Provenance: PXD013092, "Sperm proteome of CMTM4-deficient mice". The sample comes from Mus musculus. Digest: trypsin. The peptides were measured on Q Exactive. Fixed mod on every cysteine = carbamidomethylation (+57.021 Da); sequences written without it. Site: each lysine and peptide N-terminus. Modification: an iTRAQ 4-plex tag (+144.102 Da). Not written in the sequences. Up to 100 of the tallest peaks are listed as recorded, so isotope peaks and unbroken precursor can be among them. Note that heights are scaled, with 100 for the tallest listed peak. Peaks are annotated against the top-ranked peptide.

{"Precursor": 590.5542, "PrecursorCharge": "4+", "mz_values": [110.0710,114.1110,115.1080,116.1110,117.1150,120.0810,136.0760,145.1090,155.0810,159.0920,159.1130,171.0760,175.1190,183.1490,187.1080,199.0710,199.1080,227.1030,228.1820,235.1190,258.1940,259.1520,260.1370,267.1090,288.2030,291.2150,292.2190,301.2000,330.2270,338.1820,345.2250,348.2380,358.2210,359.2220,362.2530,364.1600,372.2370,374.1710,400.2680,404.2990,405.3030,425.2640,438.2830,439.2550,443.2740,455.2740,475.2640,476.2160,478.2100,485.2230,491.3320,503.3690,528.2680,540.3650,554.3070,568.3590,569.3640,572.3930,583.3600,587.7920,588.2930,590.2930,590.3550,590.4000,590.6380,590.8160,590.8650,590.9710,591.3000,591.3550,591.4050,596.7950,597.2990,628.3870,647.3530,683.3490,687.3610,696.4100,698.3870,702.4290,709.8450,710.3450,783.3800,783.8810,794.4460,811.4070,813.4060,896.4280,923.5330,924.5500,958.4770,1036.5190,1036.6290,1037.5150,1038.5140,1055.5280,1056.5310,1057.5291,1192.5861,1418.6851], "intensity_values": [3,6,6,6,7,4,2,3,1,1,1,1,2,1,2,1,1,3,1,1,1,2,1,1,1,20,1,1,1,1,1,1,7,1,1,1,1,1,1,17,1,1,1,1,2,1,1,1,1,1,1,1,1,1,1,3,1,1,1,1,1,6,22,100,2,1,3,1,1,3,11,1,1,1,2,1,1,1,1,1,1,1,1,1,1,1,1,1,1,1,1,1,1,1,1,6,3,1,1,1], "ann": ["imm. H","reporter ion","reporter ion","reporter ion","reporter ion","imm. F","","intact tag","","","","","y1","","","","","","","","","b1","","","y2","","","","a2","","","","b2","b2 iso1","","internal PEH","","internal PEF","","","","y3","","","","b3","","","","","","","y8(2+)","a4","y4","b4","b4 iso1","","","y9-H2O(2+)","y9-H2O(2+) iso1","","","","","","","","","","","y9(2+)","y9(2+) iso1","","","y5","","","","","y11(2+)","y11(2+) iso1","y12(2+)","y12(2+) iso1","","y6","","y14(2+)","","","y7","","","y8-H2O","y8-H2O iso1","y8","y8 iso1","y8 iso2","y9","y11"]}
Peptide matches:
  NVPLPEFPEHPFQEEHLR [confident, 99%]
Formula: C106[13C]3H159N28[15N]O30
Mass error: -0.1 ppm
Bonds covered: 15 of 17
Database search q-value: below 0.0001
Protein: Insulin-degrading enzyme (Ide, Q9JHR7)
Protein positions: 282-299
Precursor neutral mass: 2358.188 Da
Residues the ladder does not order: P5-E6, P8-E9